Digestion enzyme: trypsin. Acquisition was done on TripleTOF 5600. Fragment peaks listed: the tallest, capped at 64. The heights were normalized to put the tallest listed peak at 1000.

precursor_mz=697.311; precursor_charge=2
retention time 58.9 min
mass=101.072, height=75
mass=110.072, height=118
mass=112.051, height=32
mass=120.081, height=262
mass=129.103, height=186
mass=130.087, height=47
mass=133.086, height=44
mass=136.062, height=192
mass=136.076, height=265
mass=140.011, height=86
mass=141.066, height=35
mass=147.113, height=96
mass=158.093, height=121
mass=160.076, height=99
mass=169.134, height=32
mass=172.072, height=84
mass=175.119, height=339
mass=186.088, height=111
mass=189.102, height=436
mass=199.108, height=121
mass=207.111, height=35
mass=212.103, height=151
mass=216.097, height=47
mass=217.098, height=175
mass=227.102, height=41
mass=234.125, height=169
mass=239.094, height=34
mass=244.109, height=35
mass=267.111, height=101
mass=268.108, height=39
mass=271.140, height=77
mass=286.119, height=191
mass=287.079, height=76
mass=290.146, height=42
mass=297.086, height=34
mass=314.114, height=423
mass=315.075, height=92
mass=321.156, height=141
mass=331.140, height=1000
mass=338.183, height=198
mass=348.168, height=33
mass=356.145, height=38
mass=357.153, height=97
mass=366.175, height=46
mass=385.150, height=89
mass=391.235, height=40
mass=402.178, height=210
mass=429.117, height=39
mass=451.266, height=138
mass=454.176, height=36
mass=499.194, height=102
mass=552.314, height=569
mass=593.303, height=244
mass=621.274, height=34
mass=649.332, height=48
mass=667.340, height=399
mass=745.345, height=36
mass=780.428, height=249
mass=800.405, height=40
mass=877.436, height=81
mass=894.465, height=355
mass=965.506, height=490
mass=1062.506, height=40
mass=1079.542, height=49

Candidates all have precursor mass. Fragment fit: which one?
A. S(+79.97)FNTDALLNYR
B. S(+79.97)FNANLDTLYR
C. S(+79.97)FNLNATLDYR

Option B.

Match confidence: confident, 99%
Identified fragments:
175.119 → y_1 +R
338.183 → y_2 +Y
451.266 → y_3 +L
552.314 → y_4 +T
667.340 → y_5 +D
780.428 → y_6 +L
894.465 → y_7 +N
965.506 → y_8 +A
1079.542 → y_9 +N
315.075 → b_2 +S(+79.97)F
429.117 → b_3 +N
158.093 → y_1-NH3
321.156 → y_2-NH3
649.332 → y_5-H2O
877.436 → y_7-NH3
217.098 → b_2-H3PO4
331.140 → b_3-H3PO4
402.178 → b_4-H3PO4
140.011 → a_1
287.079 → a_2
186.088 → int. NA
120.081 → imm. F
136.076 → imm. Y